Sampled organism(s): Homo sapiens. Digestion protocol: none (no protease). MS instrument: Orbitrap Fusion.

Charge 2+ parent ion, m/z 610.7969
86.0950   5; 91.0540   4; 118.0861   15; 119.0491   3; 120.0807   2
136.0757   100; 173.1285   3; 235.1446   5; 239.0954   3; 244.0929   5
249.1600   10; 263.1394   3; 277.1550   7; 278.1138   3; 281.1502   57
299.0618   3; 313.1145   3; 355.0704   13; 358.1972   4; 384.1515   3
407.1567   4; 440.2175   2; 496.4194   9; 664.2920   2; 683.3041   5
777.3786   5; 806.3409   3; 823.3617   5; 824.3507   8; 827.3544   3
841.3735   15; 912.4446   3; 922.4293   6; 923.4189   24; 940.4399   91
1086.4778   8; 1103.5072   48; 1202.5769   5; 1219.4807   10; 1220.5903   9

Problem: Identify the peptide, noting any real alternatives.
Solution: YLYNESAVYV
P(correct): 99%

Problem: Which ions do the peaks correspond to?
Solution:
y1: 118.09
y2: 281.15
b2: 277.16
b3: 440.22
b5: 683.30
b7: 841.37
b8: 940.44
b9: 1103.51
y2-H2O: 263.14
b7-H2O: 823.36
b7-NH3: 824.35
b8-H2O: 922.43
b8-NH3: 923.42
b9-NH3: 1086.48
a2: 249.16
a8: 912.44
p: 1220.59
internal NE: 244.09
internal YN: 278.11
internal YNE: 407.16
imm(L/I): 86.10
imm(Y): 136.08

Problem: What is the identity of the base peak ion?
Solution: You are looking at imm(Y) at m/z 136.0757, which corresponds to the immonium ion of tyrosine.